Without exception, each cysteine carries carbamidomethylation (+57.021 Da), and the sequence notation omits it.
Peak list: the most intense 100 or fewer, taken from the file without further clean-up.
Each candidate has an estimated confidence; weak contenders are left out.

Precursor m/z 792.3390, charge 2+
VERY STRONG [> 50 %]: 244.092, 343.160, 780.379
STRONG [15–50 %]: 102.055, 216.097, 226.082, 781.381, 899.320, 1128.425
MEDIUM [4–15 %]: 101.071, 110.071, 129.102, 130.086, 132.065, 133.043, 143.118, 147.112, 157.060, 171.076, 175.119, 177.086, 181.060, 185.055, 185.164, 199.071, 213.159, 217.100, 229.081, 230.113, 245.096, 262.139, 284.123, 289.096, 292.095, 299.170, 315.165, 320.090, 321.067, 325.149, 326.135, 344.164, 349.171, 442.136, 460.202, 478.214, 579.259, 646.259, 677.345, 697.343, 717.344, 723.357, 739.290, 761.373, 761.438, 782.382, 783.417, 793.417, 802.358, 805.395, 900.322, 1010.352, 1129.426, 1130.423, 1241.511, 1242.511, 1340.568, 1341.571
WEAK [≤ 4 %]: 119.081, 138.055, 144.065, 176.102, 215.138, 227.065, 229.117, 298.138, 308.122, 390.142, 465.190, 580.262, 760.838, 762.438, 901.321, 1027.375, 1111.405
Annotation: 147.112 -> y1 | 262.139 -> y2 | 349.171 -> y3 | 478.214 -> y4 | 579.259 -> y5 | 739.290 -> y6 | 899.320 -> y7 | 1027.375 -> y8 | 1128.425 -> y9 | 1241.511 -> y10 | 1340.568 -> y11 | 244.092 -> b2 | 343.160 -> b3 | 129.102 -> y1-H2O | 130.086 -> y1-NH3 | 460.202 -> y4-H2O | 1010.352 -> y8-NH3 | 1111.405 -> y9-NH3 | 226.082 -> b2-H2O | 227.065 -> b2-NH3 | 325.149 -> b3-H2O | 326.135 -> b3-NH3 | 216.097 -> a2 | 315.165 -> a3 | 185.164 -> int(VL-CO) | 213.159 -> int(VL) | 215.138 -> int(LT) | 229.117 -> int(EV) | 230.113 -> int(TQ) | 289.096 -> int(QC) | 321.067 -> int(CC) | 390.142 -> int(TQC) | 101.071 -> Q immonium | 102.055 -> E immonium | 133.043 -> C(cam) immonium | 217.100 -> a2 iso1 | 245.096 -> b2 iso1 | 344.164 -> b3 iso1 | 580.262 -> y5 iso1 | 900.322 -> y7 iso1 | 901.321 -> y7 iso2 | 1129.426 -> y9 iso1 | 1130.423 -> y9 iso2 | 1242.511 -> y10 iso1 | 1341.571 -> y11 iso1
Sequences that fit:
- NEVLTQCCTESDK: 0.99
Formula: C61H102N18O27S2; Backbone bonds with an ion: 11 of 12; Protein: Albumin (Alb, P02770); Protein's organism: Rattus norvegicus; Neutral mass: 1582.663 Da; Specificity: one end was not made by the enzyme

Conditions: The sample under study is from Rattus norvegicus. Conditions of this sample: method: nanoLC-MS/MS, data-dependent acquisition, label-free. Proteolysis: trypsin.